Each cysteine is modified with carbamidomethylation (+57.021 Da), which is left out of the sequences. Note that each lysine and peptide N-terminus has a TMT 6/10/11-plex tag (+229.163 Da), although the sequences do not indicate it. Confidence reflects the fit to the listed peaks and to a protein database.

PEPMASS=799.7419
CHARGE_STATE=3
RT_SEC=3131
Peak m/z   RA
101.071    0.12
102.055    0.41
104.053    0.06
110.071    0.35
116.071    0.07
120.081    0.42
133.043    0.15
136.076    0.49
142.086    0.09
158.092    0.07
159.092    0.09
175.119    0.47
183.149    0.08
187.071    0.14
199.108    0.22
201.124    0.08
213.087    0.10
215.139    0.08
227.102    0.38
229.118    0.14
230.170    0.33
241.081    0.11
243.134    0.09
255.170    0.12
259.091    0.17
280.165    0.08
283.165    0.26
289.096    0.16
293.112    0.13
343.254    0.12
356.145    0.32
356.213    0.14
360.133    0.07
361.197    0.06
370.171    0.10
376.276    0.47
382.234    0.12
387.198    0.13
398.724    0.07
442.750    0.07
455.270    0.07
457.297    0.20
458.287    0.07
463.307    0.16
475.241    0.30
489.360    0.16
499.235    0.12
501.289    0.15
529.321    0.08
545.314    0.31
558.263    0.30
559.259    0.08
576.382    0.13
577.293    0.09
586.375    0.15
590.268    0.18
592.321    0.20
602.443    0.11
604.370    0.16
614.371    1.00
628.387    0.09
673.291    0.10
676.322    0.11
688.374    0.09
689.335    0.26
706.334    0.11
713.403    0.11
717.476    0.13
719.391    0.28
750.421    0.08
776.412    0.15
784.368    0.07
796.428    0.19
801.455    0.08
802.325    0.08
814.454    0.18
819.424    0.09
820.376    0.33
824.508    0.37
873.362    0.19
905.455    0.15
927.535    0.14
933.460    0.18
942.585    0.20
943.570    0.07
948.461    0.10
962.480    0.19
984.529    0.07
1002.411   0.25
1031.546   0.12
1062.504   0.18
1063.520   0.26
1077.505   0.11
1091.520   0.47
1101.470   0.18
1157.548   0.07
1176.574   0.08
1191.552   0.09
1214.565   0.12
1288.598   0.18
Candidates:
1. DVGLPLCQALVEAEDGNPDR	0.90
Modifications: only the fixed ones; Formula: C98[13C]4H166N27[15N]O36S; Theoretical neutral mass: 2396.1845 Da; Matched intensity: 27%; Bond coverage: 11 of 19; From protein: Tetratricopeptide repeat protein 38 (TTC38, Q5R3I4); Residues: 374-393; Organism: Homo sapiens; Residues the ladder does not order: D1-G3, P5-L6, C7-A9, L10-V11, G16-N17, P18-D19
Fragment matches: 101.071 (Imm-Q), 102.055 (Imm-E), 133.043 (Imm-C(cam)), 158.092 (y1-NH3), 175.119 (y1), 230.170 (tag ion), 360.133 (internal-CQA), 370.171 (y3-NH3), 387.198 (y3), 499.235 (internal-PLCQ), 501.289 (b3), 558.263 (y5), 586.375 (a4), 614.371 (b4), 673.291 (y6), 802.325 (y7), 824.508 (b6), 873.362 (y8), 1002.411 (y9), 1214.565 (y11)

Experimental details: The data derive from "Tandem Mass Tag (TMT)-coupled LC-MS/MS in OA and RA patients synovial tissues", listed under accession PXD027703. This one is from Homo sapiens. The sample: run type: fraction series; material: synovial tissue; mixed groups: rheumatoid arthritis pools and osteoarthritis pools; extract: high pH reversed-phase peptide fraction. Proteolytic enzyme: trypsin. MS instrument: Q Exactive | fragmentation: HCD.